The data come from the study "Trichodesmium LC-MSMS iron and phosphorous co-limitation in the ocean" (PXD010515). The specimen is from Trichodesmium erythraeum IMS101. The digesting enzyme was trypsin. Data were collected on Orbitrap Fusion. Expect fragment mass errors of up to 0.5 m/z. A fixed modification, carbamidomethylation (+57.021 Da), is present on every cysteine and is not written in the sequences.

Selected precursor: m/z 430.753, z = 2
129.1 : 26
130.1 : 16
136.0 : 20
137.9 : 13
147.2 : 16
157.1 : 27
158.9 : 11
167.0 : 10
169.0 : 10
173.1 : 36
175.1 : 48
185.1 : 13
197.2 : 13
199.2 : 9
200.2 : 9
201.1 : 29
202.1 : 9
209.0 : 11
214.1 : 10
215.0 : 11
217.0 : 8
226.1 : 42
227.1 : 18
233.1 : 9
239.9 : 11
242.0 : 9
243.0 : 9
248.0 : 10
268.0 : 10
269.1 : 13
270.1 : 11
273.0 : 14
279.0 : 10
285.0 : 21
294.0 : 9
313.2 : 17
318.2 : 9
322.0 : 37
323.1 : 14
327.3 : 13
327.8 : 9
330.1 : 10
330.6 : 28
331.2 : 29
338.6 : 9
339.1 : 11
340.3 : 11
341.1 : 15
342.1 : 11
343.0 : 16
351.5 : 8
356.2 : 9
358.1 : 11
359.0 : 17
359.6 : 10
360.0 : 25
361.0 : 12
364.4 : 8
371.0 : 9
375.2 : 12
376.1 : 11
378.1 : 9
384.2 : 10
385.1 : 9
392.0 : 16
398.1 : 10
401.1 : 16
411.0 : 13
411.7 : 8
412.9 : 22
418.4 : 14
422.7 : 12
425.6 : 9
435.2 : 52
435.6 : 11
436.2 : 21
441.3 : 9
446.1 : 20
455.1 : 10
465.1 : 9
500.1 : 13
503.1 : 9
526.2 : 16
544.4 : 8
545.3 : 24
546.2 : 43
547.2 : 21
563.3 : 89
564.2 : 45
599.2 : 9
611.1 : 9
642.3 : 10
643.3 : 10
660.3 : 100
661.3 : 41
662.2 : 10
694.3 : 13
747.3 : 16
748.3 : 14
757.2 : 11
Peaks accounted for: 173.1 -> a2; 175.1 -> y1; 201.1 -> b2; 322.0 -> y2; 435.2 -> y3; 546.2 -> y4-NH3; 563.3 -> y4; 564.2 -> y4 isotope; 660.3 -> y5; 661.3 -> y5 isotope; 747.3 -> y6
Candidate peptides: {"ISPQLFR": "confident, 99%"}
Mods: none
Intensity explained: 31%
Bonds covered: 6 of 6
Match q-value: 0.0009
Species: Trichodesmium erythraeum
Observed mass: 859.491 Da